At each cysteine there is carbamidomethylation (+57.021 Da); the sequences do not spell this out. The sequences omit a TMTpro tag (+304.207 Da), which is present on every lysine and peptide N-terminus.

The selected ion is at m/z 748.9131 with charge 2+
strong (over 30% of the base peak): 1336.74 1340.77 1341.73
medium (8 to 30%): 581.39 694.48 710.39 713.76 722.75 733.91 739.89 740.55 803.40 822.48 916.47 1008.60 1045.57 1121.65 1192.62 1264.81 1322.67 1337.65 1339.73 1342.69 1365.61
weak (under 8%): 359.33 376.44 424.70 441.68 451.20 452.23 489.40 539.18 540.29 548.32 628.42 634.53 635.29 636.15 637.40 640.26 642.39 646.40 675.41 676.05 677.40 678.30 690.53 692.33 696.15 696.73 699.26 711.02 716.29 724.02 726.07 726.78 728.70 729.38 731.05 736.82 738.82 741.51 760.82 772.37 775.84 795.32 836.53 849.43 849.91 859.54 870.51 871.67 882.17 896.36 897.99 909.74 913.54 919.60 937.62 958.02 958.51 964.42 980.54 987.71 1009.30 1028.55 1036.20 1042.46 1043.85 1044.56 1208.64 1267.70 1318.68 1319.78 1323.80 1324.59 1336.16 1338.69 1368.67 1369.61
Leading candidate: FEIQWISNR (prob. 99%)
Calculated monoisotopic mass: 1495.8108 Da
Precursor error: +0.6 ppm
Share of listed intensity explained: 26%
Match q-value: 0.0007
Protein: Peripherin-2 (Prph2, P15499)
Protein's organism: Mus musculus
Neutral mass: 1495.812 Da
Termini: one end was not made by the enzyme
Order taken from the database: none
Labelled peaks: prec-18(2+) = 739.89, b6 = 1121.65, b4 = 822.48, y7 = 916.47, b5 = 1008.60, y8 = 1045.57, b2 = 581.39, b3 = 694.48, b8 = 1322.67, y6 = 803.40, b1 = 452.23, y5 = 675.41, b8 13C = 1323.80, y8-17 = 1028.55, b7 = 1208.64

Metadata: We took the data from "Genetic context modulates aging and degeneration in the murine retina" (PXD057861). Sample from Mus musculus. Conditions of this sample: material: retina; mixed conditions: nine mouse strains at 4, 12 and 18 months, both sexes, plus pooled carrier channel. The proteins underwent trypsin digestion. Tandem mass spectra were obtained on Orbitrap Eclipse by means of CID fragmentation. Fragments were measured at unit resolution, so match them within 0.5 m/z.